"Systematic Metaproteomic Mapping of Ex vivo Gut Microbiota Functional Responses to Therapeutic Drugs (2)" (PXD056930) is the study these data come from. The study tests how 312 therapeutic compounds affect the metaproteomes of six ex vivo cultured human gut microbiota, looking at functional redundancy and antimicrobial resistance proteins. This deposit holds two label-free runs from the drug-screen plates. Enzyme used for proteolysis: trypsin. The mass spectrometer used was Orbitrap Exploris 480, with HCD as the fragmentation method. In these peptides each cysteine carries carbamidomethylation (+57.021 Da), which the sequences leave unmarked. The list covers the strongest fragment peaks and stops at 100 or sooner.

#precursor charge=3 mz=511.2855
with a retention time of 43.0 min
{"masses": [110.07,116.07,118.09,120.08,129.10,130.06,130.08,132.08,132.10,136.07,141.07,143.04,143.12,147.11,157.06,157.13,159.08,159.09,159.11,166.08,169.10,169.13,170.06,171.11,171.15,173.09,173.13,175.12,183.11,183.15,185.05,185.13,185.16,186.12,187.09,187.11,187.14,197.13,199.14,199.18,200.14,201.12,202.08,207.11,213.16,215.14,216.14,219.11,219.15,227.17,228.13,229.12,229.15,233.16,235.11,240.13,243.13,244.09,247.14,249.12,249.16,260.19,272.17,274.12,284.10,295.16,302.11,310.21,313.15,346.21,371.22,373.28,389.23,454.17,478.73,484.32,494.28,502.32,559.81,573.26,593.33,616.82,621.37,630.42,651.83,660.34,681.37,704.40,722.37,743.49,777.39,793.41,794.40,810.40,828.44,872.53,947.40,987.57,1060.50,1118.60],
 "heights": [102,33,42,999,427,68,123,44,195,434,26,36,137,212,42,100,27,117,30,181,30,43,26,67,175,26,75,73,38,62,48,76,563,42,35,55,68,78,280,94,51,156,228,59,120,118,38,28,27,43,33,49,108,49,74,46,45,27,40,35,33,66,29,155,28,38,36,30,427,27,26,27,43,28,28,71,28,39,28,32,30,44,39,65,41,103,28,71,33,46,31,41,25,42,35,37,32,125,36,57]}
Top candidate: VISNMDEIKELIK
Confidence in the match: 0.99
Molecular formula: C67H118N16O22S; Explained intensity: 26%; Termini: one end was not made by the enzyme
Peaks accounted for:
a2: 185.16
y1-H2O: 129.10
y1: 147.11
y8: 987.57
y1-NH3: 130.08
b2: 213.16
y11++: 660.34
y4-H2O: 484.32
y3++: 187.14
y2: 260.19
y5: 630.42
y9: 1118.60
y6: 743.49
y10++: 616.82
y11-NH3++: 651.83
y4: 502.32
y7: 872.53
y8++: 494.28
y9++: 559.81
y3: 373.28
internal-EIK: 371.22